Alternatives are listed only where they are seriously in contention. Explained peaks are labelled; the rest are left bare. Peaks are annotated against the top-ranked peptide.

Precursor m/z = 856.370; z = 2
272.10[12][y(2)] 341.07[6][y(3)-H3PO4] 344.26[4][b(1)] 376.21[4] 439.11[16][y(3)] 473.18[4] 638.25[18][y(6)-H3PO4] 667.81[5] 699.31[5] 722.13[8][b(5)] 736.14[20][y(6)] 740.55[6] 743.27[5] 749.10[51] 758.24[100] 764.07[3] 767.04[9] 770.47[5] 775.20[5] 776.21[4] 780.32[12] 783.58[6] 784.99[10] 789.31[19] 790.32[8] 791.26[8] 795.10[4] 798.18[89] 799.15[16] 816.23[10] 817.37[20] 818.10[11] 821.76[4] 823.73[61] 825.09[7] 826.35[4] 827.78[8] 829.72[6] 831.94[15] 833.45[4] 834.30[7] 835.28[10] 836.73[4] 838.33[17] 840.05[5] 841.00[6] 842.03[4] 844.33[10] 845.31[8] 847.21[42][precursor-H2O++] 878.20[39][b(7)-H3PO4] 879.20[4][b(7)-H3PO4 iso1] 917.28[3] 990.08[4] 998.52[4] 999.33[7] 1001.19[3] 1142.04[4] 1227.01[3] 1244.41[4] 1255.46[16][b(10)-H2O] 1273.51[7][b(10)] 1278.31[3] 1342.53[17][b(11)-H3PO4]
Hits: {"[TMT6plex]-NSGSFSS[Phospho]PSIS[Phospho]PR": "40%", "[TMT6plex]-NSGSFS[Phospho]SPSIS[Phospho]PR": "25%", "[TMT6plex]-NS[Phospho]GSFSSPSIS[Phospho]PR": "10%", "[TMT6plex]-NSGS[Phospho]FSSPSIS[Phospho]PR": "10%"}
From protein: Microtubule-associated tumor suppressor 1 homolog (Mtus1, Q5HZI1)

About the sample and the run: Derived from Mus musculus. Sample conditions: strain: Collaborative Cross strains (mixed in multiplex); material: liver; treatment: fasted 6 hours; extract: Fe-NTA phosphopeptide enrichment; multiplexed samples: male and female mice of 58 Collaborative Cross strains plus pooled reference. Digestion: trypsin. Peptides were fragmented with CID. Fragment masses are of low resolution, good to about 0.5 m/z.